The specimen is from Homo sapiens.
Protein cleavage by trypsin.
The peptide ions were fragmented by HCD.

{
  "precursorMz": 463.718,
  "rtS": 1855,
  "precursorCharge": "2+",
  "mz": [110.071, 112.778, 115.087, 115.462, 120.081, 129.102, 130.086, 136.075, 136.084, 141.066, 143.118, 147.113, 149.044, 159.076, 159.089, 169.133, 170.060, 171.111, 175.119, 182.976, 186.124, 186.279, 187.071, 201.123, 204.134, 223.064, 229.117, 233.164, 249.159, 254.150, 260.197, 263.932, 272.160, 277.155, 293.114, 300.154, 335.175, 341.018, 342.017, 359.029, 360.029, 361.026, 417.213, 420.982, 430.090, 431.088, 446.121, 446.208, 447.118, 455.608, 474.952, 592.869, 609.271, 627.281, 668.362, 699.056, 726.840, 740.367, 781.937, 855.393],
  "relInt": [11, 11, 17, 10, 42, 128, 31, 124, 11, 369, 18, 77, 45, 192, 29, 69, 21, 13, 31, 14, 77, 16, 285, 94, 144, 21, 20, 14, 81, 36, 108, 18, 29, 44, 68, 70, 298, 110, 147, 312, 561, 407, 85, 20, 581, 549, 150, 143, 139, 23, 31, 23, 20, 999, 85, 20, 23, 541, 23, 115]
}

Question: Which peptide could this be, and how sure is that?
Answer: ADIYEMGK
Conf.: almost certain, 99%
Lower-ranked matches: n/a

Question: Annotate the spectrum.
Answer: 147.113 y1, 204.134 y2, 335.175 y3, 627.281 y5, 740.367 y6, 855.393 y7, 187.071 b2, 300.154 b3, 129.102 y1-18, 130.086 y1-17, 186.124 y2-18, 446.208 y4-18, 609.271 y5-18, 159.076 a2, 272.160 a3, 136.075 imm(Y)

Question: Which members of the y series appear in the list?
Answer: y1, y2, y3, y5, y6 and y7.

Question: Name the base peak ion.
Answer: That's y5 at m/z 627.281, in other words the last 5 residues (YEMGK), charge 1+.

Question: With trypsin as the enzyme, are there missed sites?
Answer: Missed cleavages: none.

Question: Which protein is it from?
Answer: Serine/threonine-protein phosphatase 2A regulatory subunit B'' subunit alpha (PPP2R3A, Q06190), residues 744 to 751.